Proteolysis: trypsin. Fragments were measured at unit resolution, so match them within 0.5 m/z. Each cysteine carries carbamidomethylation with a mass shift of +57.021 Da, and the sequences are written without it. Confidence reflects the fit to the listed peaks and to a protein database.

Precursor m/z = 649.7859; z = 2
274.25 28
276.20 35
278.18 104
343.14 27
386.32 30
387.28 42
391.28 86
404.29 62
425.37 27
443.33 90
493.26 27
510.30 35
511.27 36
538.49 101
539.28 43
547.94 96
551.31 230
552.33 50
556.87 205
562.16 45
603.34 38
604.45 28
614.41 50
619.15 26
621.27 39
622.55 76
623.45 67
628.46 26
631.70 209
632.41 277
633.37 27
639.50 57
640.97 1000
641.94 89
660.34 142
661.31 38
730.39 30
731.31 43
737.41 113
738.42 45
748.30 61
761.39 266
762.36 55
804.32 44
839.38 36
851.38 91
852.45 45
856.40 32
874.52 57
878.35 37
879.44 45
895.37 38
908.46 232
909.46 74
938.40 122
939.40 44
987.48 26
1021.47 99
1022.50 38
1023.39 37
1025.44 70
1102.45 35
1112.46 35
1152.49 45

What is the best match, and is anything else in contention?
ADSSSNWFQEK [99%]

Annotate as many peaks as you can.
640.97 = p-H2O++, 551.31 = y4, 556.87 = y9++, 938.40 = y7, 737.41 = y5, 547.94 = y9-H2O++, 851.38 = y6, 1025.44 = y8, 404.29 = y3, 748.30 = b7, 552.33 = y4 isotope, 562.16 = b6, 738.42 = y5 isotope, 852.45 = y6 isotope, 1152.49 = b10, 939.40 = y7 isotope, 731.31 = b7-NH3, 387.28 = y3-NH3, 895.37 = b8, 878.35 = b8-NH3, 1023.39 = b9, 276.20 = y2, 1112.46 = y9, 274.25 = b3, 343.14 = b4-H2O

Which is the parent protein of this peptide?
Amine oxidase (A0A8W8M932), residues 568 to 578; number of other genes with the same peptide: 1.

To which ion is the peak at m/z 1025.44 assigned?
At m/z 1025.44: y8, corresponding to the last 8 residues (SSNWFQEK), charge 1+.